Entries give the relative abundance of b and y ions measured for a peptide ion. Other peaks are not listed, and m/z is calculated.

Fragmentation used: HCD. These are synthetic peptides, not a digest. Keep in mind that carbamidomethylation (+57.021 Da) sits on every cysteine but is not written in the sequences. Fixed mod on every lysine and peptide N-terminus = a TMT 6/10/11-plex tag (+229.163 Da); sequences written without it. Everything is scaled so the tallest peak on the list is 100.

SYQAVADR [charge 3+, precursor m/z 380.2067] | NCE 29
175.119 <32%> = y1
230.629 <3%> = y4++
290.146 <4%> = y2
361.183 <42%> = y3
460.251 <31%> = y4
480.266 <100%> = b2
531.289 <37%> = y5
608.324 <3%> = b3
659.347 <10%> = y6

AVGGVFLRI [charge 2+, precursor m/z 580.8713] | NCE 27
132.102 <3%> = y1
288.203 <5%> = y2
301.207 <36%> = b1
401.287 <6%> = y3
457.297 <5%> = b3
514.319 <7%> = b4
515.324 <100%> = b8++
613.387 <38%> = b5
704.445 <7%> = y6
760.456 <41%> = b6
761.467 <40%> = y7
860.535 <23%> = y8
873.540 <21%> = b7

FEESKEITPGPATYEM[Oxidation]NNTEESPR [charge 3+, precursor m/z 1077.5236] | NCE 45
175.119 <39%> = y1
272.172 <40%> = y2
359.204 <56%> = y3
377.239 <38%> = b1
488.246 <42%> = y4
506.281 <48%> = b2
540.310 <32%> = b5++
604.832 <100%> = b6++
617.289 <26%> = y5
635.324 <51%> = b3
661.374 <24%> = b7++
711.898 <26%> = b8++
718.337 <16%> = y6
722.356 <27%> = b4
788.935 <17%> = b10++
872.980 <6%> = b12++
923.504 <13%> = b13++
946.422 <22%> = y8
1079.614 <21%> = b5
1208.656 <41%> = b6

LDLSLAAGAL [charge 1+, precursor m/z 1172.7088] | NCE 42
343.254 <18%> = b1
458.281 <100%> = b2
571.365 <24%> = b3
658.397 <39%> = b4
771.481 <10%> = b5
842.518 <6%> = b6
913.556 <1%> = b7

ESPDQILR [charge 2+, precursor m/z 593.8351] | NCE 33
175.119 <86%> = y1
359.213 <43%> = b1
446.245 <29%> = b2
529.346 <100%> = y4
658.325 <100%> = b4
741.425 <29%> = y6
786.383 <57%> = b5
828.457 <29%> = y7
899.467 <43%> = b6
1012.551 <29%> = b7

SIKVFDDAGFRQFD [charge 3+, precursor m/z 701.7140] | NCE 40
134.045 <10%> = y1
281.113 <9%> = y2
317.202 <39%> = b1
394.276 <41%> = b3++
409.172 <4%> = y3
430.286 <19%> = b2
443.810 <27%> = b4++
517.344 <16%> = b5++
565.273 <4%> = y4
574.858 <62%> = b6++
632.371 <100%> = b7++
667.890 <21%> = b8++
696.400 <73%> = b9++
712.341 <3%> = y5
769.935 <14%> = b10++
837.428 <6%> = y12++
840.400 <95%> = y7
893.970 <8%> = y13++
955.427 <46%> = y8
1070.454 <11%> = y9
1217.522 <17%> = y10
1316.591 <11%> = y11

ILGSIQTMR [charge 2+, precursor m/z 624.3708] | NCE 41
175.119 <100%> = y1
306.159 <13%> = y2
343.254 <77%> = b1
407.207 <9%> = y3
456.338 <19%> = b2
513.360 <23%> = b3
535.266 <6%> = y4
600.392 <75%> = b4
713.476 <31%> = b5
735.382 <6%> = y6
792.403 <24%> = y7
841.534 <22%> = b6
905.487 <47%> = y8
942.582 <8%> = b7

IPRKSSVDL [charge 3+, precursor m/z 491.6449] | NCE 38
132.102 <37%> = y1
247.129 <42%> = y2
298.708 <11%> = b3++
343.254 <100%> = b1
520.853 <5%> = b5++
564.369 <5%> = b6++
565.840 <58%> = y8++

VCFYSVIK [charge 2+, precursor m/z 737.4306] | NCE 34
329.239 <88%> = b1
376.276 <100%> = y1
489.269 <43%> = b2
489.360 <53%> = y2
588.428 <21%> = y3
636.338 <32%> = b3
675.460 <43%> = y4
799.401 <24%> = b4
838.524 <29%> = y5
886.433 <25%> = b5
985.501 <26%> = b6
1098.586 <23%> = b7
1145.623 <40%> = y7

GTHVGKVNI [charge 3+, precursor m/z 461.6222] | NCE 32
132.102 <4%> = y1
246.145 <7%> = y2
263.153 <74%> = b3++
287.192 <3%> = b1
312.687 <17%> = b4++
341.198 <18%> = b5++
380.250 <24%> = y5++
388.239 <21%> = b2
429.784 <8%> = y6++
498.314 <5%> = y7++
519.827 <23%> = b6++
525.298 <100%> = b3
569.361 <13%> = b7++
624.367 <4%> = b4
626.382 <11%> = b8++
702.471 <6%> = y4
759.493 <58%> = y5
858.561 <10%> = y6

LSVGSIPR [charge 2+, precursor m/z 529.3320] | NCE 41
175.119 <31%> = y1
272.172 <36%> = y2
343.254 <25%> = b1
385.256 <5%> = y3
430.286 <24%> = b2
472.288 <4%> = y4
586.376 <36%> = b4
628.378 <10%> = y6
673.408 <100%> = b5
715.410 <41%> = y7
786.492 <17%> = b6